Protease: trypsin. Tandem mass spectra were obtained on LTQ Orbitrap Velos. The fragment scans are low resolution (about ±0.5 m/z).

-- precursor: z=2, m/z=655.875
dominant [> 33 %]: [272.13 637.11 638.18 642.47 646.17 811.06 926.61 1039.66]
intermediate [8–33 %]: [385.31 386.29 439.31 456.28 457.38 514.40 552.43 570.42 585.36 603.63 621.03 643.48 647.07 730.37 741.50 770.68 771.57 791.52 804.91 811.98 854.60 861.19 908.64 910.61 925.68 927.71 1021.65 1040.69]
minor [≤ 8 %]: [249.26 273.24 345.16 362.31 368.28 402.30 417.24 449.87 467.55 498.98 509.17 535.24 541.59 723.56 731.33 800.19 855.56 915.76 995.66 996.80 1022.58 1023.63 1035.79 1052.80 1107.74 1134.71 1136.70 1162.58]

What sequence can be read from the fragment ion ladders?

The precursor, m/z 655.875 with charge state 2+, has neutral mass 1309.735 Da.

y series, C-terminal residue first, counted from water plus a proton (19.018):
y2 272.13: +253.11 = a gap that could be P + R
y3 385.31: +113.18 = L/I
y4 456.28: +70.97 = A
y5 585.36: +129.08 = E
y6 642.47: +57.11 = G
y7 741.50: +99.03 = V
y8 854.60: +113.10 = L/I
y9 925.68: +71.08 = A
From the end of the y ladder to the whole peptide (MH+): 385.06 = a stretch of undetermined residues

b series read N-terminus first; origin at a proton (1.007):
b(n) 386.29: +385.28 = a stretch of undetermined residues
b(n) 570.42: +184.13 = a gap that could be A + L/I, or P + S
b(n) 855.56: +285.14 = a gap that could be E + R, or V + W
b(n) 926.61: +71.05 = A
b(n) 1039.66: +113.05 = L/I
b(n) 1136.70: +97.04 = P
Between the last b ion and the whole peptide (MH+ - H2O): 156.03 = R

Putting the steps together: <gap 385.28>ALVGEALPR. This is not a full sequence. Each L may be isoleucine.

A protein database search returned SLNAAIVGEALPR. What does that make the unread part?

385.28 = SLNA (calculated 385.196)
Calculated mass 1309.735 Da; observed 1309.735 Da.

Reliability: very strong
Annotated peaks: b11 at 1039.66, y6 at 642.47, b10 at 926.61, y2 at 272.13, y7 at 741.50, y12-H2O(2+) at 603.63, y3 at 385.31, y8 at 854.60, b11 13C at 1040.69, b5-H2O or y4-NH3 at 439.31, b6-H2O at 552.43, y5 at 585.36, b6 at 570.42, y9 at 925.68, b10 13C at 927.71, y4 at 456.28, y9-NH3 or b10-H2O at 908.64, b11-H2O at 1021.65, b4 at 386.29, b9 at 855.56, y7-H2O at 723.56, y10(2+) at 498.98, y7-H2O(2+) at 362.31, b12 at 1136.70